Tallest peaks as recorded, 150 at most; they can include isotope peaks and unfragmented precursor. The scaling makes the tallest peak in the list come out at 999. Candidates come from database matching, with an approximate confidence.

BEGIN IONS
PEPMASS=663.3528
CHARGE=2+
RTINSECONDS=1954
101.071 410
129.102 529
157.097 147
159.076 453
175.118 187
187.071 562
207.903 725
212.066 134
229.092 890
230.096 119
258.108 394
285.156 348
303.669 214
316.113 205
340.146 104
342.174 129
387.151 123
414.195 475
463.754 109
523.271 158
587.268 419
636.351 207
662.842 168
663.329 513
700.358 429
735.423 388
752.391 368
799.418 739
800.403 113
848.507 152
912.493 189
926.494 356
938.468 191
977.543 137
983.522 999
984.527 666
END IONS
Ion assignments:
mz,ion
175.118,y1 +R
587.268,y5
700.358,y6 +I
799.418,y7 +V
912.493,y8 +I
157.097,b2 +GV
285.156,b3 +Q
414.195,b4 +E
523.271,y5-CH4SO
636.351,y6-CH4SO
342.174,y6-NH3(2+)
735.423,y7-CH4SO
848.507,y8-CH4SO
977.543,y9-CH4SO
129.102,a2
101.071,Imm-Q
Proposed peptide: GVQEIVIGM(ox)AHR
Reliability: confident
Alternative assignments: -
Mods: oxidation on M9; Mass error: -0.8 ppm; Explained intensity: 41%; Residues the ladder does not order: G1-V2, G8-H11

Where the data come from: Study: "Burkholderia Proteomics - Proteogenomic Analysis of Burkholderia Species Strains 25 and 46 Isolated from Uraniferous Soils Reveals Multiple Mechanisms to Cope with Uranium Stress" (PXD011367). Sample: Burkholderia sp. H5.7(2011). Experimental condition: strain: SRS-46; genome: SAMN08567954; material: cells; treatment: untreated (no uranium); dose: 0 µM uranium; time: 1 day; medium: 4 M medium with 0.04% yeast extract. Protease: trypsin. Data were collected on Q Exactive.